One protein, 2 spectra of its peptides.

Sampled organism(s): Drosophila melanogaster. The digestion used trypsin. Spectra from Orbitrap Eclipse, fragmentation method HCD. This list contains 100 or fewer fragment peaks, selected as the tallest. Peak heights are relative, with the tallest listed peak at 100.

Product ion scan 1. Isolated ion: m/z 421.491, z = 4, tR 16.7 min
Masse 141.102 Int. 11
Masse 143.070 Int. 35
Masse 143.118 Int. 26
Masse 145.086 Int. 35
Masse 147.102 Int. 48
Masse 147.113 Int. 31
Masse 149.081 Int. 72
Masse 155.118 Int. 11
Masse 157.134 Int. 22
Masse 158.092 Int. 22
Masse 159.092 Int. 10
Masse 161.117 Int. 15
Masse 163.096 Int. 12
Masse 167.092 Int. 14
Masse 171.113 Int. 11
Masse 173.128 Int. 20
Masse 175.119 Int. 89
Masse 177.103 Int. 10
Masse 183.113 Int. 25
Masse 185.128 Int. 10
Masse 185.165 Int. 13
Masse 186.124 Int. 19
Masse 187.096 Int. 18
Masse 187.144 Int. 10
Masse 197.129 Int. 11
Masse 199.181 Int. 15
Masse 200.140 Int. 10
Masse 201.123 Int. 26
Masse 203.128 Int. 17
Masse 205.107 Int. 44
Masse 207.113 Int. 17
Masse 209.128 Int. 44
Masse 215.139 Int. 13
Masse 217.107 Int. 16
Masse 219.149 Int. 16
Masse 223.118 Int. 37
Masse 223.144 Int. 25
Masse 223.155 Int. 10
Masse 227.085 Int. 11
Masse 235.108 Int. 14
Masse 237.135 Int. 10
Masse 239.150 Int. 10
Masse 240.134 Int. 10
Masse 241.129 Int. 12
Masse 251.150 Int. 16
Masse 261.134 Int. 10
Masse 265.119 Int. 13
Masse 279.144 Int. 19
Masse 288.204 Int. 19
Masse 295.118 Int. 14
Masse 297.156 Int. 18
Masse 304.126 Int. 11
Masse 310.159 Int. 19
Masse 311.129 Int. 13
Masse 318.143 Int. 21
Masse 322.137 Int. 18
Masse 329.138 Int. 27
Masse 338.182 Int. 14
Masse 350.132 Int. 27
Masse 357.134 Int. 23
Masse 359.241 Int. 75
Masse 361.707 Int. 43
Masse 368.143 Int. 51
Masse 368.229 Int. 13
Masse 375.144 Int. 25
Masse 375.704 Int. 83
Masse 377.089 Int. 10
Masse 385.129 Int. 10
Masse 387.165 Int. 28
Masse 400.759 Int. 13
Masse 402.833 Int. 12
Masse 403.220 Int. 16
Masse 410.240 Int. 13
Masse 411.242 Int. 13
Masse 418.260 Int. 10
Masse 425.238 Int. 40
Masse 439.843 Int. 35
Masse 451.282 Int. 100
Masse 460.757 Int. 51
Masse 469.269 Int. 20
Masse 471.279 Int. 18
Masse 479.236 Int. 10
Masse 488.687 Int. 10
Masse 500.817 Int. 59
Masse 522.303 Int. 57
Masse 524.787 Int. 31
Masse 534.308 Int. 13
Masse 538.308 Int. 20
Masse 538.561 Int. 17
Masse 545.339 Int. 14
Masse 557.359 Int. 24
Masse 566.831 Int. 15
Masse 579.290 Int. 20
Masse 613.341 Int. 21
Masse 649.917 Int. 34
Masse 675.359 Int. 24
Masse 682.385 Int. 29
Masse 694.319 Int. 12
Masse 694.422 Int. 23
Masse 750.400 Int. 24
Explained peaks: [(175.119, "y1"), (288.204, "y2"), (359.241, "y3"), (522.303, "y4"), (613.341, "b7"), (750.400, "b8"), (375.704, "b8(2+)"), (425.238, "b9(2+)"), (460.757, "b10(2+)"), (524.787, "b11(2+)"), (158.092, "y1-17"), (239.150, "b2-17"), (538.308, "b6-18")]
ID: VRVSGGGHVAQIYAIR
Chance of being right: 99%
Competing matches: none close

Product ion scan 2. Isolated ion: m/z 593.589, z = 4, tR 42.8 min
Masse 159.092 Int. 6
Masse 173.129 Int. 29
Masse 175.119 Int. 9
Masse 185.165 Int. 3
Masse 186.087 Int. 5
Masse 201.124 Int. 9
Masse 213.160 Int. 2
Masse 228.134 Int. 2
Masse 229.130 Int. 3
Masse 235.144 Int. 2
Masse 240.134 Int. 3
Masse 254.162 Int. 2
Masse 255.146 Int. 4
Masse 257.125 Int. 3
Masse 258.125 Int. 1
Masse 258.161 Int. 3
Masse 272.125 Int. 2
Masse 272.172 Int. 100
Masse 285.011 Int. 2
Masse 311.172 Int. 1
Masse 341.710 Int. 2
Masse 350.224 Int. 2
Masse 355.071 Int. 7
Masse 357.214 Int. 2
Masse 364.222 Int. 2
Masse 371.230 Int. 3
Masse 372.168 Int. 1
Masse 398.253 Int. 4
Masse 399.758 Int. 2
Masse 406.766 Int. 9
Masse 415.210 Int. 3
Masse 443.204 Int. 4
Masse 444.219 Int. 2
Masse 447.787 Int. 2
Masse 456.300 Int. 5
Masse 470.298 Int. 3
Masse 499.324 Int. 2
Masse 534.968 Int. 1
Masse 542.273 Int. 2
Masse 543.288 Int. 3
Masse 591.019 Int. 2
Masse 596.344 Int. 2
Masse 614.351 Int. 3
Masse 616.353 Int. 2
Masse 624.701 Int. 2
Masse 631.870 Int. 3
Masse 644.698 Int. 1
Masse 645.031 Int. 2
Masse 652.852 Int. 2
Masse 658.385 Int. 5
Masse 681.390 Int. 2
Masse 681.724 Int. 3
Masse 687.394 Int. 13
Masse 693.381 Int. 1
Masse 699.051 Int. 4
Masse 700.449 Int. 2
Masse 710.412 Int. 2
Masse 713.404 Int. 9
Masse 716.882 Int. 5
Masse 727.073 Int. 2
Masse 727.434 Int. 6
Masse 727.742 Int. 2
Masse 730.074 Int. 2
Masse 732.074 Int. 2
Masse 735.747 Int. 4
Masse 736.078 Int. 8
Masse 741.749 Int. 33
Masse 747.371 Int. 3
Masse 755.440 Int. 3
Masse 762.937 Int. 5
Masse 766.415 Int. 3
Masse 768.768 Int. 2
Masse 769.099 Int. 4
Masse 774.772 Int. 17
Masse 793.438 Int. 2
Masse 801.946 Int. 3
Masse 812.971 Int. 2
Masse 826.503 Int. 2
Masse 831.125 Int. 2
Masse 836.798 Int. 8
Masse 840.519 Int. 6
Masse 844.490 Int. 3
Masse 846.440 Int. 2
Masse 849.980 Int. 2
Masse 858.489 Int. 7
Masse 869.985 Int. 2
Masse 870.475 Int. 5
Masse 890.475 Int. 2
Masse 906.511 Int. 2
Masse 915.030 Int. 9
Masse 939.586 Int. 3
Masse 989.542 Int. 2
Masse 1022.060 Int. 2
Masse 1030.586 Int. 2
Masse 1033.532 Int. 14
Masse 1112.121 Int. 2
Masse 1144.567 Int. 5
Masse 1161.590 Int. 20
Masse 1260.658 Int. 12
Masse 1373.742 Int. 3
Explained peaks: [(175.119, "y1"), (272.172, "y2"), (444.219, "y4"), (543.288, "y5"), (652.852, "y11(2+)"), (716.882, "y12(2+)"), (766.415, "y13(2+)"), (371.230, "b3"), (499.324, "b4"), (614.351, "b5"), (727.434, "b6"), (364.222, "b6(2+)"), (840.519, "b7"), (939.586, "b8"), (470.298, "b8(2+)"), (801.946, "b13(2+)"), (534.968, "b13(3+)"), (858.489, "b14(2+)"), (915.030, "b15(2+)"), (254.162, "y2-18"), (255.146, "y2-17"), (240.134, "b2-18"), (596.344, "b5-18"), (710.412, "b6-17"), (793.438, "b13-17(2+)"), (849.980, "b14-17(2+)"), (906.511, "b15-17(2+)"), (272.125, "internal VGD"), (357.214, "internal IKD")]
ID: KEIKDILVQYDRTLLVGDPR
Chance of being right: 99%
Competing matches: none close

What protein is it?
Small ribosomal subunit protein uS9 (RpS16, Q9W237).

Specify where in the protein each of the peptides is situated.
VRVSGGGHVAQIYAIR (72-87), KEIKDILVQYDRTLLVGDPR (108-127).

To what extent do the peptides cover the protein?
36 of 148 residues covered (24%).